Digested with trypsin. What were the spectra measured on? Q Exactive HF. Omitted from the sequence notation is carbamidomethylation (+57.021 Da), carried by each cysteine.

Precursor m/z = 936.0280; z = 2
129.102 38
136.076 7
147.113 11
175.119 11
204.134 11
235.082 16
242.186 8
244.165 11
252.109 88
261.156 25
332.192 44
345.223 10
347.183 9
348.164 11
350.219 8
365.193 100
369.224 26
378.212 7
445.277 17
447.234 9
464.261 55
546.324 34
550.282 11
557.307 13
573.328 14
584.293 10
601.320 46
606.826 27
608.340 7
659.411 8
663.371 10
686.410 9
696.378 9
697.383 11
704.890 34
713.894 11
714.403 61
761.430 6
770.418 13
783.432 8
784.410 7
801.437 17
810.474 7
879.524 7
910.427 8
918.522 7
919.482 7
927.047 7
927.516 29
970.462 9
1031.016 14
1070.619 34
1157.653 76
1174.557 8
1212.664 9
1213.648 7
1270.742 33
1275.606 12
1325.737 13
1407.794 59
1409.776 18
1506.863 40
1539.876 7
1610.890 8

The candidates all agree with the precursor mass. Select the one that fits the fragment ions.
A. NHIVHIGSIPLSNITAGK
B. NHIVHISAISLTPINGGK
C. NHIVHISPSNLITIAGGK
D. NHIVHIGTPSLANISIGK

C, i.e. NHIVHISPSNLITIAGGK.

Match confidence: 99%
Annotated peaks: 129.102 y1-H2O+ | 147.113 y1+ | 204.134 y2+ | 235.082 b2-NH3+ | 252.109 b2+ | 261.156 y3+ | 332.192 y4+ | 347.183 b3-H2O+ | 348.164 b3-NH3+ | 350.219 internal-HIV | 365.193 b3+ | 445.277 y5+ | 447.234 b4-NH3+ | 464.261 b4+ | 546.324 y6+ | 550.282 b10++ | 573.328 a5+ | 584.293 b5-NH3+ | 601.320 b5+ | 606.826 b11++ | 659.411 y7+ | 663.371 b12++ | 686.410 a6+ | 697.383 b6-NH3+ | 704.890 b13-H2O++ | 713.894 b13++ | 714.403 b6+ | 761.430 b14-H2O++ | 783.432 b7-H2O+ | 784.410 b7-NH3+ | 801.437 b7+ | 810.474 y16++ | 927.516 prec-NH3++ | 1070.619 y11+ | 1157.653 y12+ | 1270.742 y13+ | 1325.737 b12+ | 1407.794 y14+ | 1506.863 y15+ | 1539.876 b14+ | 1610.890 b15+